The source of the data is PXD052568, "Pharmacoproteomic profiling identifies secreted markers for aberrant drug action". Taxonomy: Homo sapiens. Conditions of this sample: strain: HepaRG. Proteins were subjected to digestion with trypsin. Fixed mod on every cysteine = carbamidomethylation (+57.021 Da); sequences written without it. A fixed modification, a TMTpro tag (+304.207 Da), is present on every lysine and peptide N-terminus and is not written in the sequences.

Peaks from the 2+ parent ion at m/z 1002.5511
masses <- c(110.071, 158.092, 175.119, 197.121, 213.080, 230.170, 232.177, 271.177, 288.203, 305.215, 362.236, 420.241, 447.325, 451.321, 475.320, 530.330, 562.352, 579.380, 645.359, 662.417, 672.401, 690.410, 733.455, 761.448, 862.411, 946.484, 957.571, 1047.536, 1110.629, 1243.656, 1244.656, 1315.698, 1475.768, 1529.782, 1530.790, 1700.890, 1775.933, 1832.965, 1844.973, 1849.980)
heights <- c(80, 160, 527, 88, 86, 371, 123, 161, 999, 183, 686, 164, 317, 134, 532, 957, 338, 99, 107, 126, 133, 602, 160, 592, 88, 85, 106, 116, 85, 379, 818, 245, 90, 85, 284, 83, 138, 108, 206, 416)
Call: GISQAPVTATEDLEIR
Assignment confidence: 99%
Modifications: only the fixed ones
Calculated monoisotopic mass: 2003.0860 Da
Precursor mass error: +0.8 ppm
Intensity explained: 66%
Bond coverage: 11 of 15
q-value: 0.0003
Protein match: AarF domain-containing protein kinase 1 (ADCK1, Q86TW2)
Position in protein: 399-414
Neutral mass: 2003.088 Da
Peak annotations:
y1-17	158.092
y1	175.119
y2-17	271.177
y2	288.203
tag ion	305.215
b1	362.236
a2	447.325
b2	475.320
y4	530.330
b3	562.352
y5	645.359
a4	662.417
b4-18	672.401
b4	690.410
a5	733.455
b5	761.448
y8	946.484
b7	957.571
y9	1047.536
y11	1243.656
y14	1529.782